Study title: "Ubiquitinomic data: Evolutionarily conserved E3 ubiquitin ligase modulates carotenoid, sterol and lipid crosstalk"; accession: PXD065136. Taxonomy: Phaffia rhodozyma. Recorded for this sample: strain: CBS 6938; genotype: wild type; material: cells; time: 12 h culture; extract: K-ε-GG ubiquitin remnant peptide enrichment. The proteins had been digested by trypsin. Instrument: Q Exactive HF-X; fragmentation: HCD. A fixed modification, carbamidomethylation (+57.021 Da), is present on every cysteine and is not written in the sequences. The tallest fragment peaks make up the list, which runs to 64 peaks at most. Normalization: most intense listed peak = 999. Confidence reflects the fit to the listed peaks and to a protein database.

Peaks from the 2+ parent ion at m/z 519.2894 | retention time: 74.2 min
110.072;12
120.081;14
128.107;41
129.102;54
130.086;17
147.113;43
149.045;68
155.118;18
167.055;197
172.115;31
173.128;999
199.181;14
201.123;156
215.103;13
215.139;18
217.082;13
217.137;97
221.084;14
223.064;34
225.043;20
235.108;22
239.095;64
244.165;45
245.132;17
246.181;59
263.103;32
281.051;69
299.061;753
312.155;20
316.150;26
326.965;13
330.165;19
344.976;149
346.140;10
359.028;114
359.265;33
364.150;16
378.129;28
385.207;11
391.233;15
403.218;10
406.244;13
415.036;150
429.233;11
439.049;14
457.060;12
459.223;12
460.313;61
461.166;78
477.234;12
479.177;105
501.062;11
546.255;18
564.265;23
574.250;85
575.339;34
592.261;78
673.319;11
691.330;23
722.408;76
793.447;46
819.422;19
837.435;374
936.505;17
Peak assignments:
y1 +K	147.113
y2 +P	244.165
y3 +F	391.233
y7	793.447
b2 +ML	245.132
y1-H2O	129.102
y1-NH3	130.086
a2	217.137
immonium F	120.081
Leading candidate: MLSTTLFPK
Confidence in the match: 0.90
Molecular formula: C48H80N10O13S; Calculated monoisotopic mass: 1036.5627 Da; Explained intensity: 7%; Organism: Phaffia rhodozyma